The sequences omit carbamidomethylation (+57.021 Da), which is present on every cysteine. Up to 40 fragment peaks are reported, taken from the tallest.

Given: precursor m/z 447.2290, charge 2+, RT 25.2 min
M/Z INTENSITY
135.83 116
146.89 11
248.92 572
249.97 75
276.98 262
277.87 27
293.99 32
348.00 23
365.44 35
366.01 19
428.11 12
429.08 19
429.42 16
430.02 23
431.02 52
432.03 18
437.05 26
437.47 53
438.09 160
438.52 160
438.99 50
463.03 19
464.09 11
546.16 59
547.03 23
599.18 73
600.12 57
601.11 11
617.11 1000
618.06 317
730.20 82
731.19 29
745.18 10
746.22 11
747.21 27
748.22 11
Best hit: YLADHFK, high, 99%
Intensity explained: 79%
Bond coverage: 6 of 6
Stretches of unproven order: none
Marked peaks: {"y5": 617.11, "a2": 248.92, "y5 M+1": 618.06, "b2": 276.98, "parent-H2O^2": 438.09, "y6": 730.20, "y5-H2O": 599.18, "y4": 546.16, "y3": 431.02, "y2": 293.99, "y6 M+1": 731.19, "b6": 747.21, "b3": 348.00, "y4 M+1": 547.03, "b4": 463.03, "y3 M+1": 432.03, "b6 M+1": 748.22}

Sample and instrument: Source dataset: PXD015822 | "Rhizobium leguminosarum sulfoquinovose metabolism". Origin (species): Rhizobium cf. leguminosarum. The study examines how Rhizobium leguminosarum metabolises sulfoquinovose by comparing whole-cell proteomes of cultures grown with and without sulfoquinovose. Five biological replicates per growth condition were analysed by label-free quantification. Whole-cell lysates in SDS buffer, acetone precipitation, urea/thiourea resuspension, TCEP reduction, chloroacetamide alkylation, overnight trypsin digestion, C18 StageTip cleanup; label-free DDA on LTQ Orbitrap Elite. For digestion, trypsin was used. The measurements used LTQ Orbitrap Elite as the mass spectrometer and CID for fragmentation. Low-resolution MS/MS; allow 0.5 m/z on fragment masses.